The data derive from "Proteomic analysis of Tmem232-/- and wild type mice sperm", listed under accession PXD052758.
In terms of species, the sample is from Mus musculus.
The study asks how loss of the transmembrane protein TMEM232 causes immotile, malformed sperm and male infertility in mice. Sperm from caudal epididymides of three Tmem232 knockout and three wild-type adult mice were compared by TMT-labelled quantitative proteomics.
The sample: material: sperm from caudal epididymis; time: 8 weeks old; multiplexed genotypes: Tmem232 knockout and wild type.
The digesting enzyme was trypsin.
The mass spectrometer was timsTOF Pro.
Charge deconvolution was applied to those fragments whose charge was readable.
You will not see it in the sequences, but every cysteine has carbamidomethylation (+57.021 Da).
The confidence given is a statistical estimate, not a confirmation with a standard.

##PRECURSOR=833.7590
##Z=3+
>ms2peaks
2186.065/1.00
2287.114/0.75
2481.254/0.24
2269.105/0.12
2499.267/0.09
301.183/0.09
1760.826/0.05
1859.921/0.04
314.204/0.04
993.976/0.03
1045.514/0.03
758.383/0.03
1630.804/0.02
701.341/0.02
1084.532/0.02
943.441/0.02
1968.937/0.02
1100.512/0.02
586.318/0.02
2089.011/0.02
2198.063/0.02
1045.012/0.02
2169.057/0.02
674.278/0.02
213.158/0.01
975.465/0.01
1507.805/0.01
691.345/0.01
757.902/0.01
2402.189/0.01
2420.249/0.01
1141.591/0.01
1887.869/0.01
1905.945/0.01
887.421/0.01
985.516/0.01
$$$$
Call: VLTPTQVMN(deam)RPSSISWDGLDPGK, 0.85 or something else, 0.15
Modified residues: deamidation on N9
Chemical formula: C109H175N29O36S
Error: +3.1 ppm
From protein: Phosphatidylethanolamine-binding protein 1 (Pebp1, P70296)
Location: 40-62
Neutral mass: 2498.255 Da
Residues whose order the peaks leave open: V1-L2, T5-Q6, M8-N9, P11-S15, G18-D20, P21-K23
Fragment ions:
| m/z | ion |
|---|---|
| 301.183 | y3 |
| 586.318 | y6 |
| 701.341 | y7 |
| 887.421 | y8 |
| 1760.826 | y16 |
| 1859.921 | y17 |
| 2089.011 | y19 |
| 1045.012 | y19(2+) |
| 2186.065 | y20 |
| 2287.114 | y21 |
| 213.158 | b2 |
| 314.204 | b3 |
| 985.516 | b9 |
| 1141.591 | b10 |
| 2169.057 | y20-17 |
| 1084.532 | y20-18(2+) |
| 2269.105 | y21-18 |
| 1507.805 | b14-18 |
| 2499.267 | precursor |
| 1045.514 | y19(2+) 13C |